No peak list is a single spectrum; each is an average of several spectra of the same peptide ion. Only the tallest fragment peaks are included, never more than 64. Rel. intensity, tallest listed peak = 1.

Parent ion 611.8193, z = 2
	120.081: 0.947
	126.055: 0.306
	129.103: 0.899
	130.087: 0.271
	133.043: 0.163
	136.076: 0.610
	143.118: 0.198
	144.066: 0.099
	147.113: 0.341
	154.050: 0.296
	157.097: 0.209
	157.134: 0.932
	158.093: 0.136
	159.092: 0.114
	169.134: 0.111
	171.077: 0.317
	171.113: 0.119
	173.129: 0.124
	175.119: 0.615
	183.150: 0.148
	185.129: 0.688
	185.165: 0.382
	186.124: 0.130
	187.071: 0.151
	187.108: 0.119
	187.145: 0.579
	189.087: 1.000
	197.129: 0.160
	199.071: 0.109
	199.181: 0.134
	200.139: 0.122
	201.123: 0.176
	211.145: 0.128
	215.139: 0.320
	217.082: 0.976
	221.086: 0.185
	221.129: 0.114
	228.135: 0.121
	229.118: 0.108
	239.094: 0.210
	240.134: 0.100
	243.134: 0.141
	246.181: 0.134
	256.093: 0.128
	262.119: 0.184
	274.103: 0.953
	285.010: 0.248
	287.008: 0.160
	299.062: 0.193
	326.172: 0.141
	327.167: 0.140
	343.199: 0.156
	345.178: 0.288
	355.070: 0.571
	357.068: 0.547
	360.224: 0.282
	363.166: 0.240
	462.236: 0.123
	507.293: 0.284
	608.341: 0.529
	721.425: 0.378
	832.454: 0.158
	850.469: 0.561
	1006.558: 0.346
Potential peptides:
1. SEGVEITFNVK, probability 99%
Modifications: none
Elemental formula: C54H87N13O19
Matched intensity: 44%
Backbone bonds with an ion: 9 of 10
Order not shown by the fragments: S1-E2
Fragment matches: F immonium 120.081; y1-18 129.103; y1-17 130.087; y1 147.113; a2 189.087; b2-18 199.071; b2 217.082; y2 246.181; b3-18 256.093; b3 274.103; y3-17 343.199; y3 360.224; int. TFN 363.166; int. TFNV 462.236; y4 507.293; y5 608.341; y6 721.425; y7-18 832.454; y7 850.469; y9 1006.558

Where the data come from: Sample from Escherichia coli. Peptide fragmentation: HCD.